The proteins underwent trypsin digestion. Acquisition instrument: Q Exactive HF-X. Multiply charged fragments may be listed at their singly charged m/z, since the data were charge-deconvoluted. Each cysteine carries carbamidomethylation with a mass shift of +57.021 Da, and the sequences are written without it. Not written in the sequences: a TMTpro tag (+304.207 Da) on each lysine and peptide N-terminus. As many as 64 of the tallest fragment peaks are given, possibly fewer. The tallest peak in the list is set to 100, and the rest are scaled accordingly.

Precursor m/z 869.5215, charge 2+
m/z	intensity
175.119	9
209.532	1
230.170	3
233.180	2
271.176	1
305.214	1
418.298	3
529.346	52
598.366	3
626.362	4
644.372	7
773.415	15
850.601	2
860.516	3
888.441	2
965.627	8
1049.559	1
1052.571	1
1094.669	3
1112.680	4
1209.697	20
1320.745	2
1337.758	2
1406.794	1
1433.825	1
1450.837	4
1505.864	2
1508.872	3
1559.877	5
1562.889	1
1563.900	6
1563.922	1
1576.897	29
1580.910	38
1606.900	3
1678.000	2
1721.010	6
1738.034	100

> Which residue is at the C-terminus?
Arginine, R.

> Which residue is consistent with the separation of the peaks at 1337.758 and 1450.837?
The two peaks differ by 113.079; this matches leucine or isoleucine (L/I), residue mass 113.084.

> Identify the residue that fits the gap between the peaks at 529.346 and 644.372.
Observed 115.026, residue mass 115.027, matched to asparagine (N) with deamidation.

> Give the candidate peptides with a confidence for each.
1) LKDEN[+0.9840]GALIR (very strong, 99%)

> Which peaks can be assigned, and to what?
175.119 is y1; 271.176 is y2-NH3; 305.214 is cleaved tag; 418.298 is b1; 529.346 is y5; 644.372 is y6; 773.415 is y7; 850.601 is b2; 860.516 is p-H2O^2+; 888.441 is y8; 965.627 is b3; 1094.669 is b4; 1209.697 is b5; 1320.745 is y9; 1337.758 is b7; 1433.825 is b8-NH3; 1450.837 is b8; 1563.922 is b9; 1738.034 is p

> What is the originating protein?
Protein phosphatase 1 regulatory subunit (PPP1R12A, A0A9F5JCV6), residues 1045 to 1054; it is shared, with other genes numbering 1.

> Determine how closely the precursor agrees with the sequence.
The calculated value is m/z 869.5214, and the resulting error is +0.2 ppm.

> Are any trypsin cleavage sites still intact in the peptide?
After K2; 1 in total.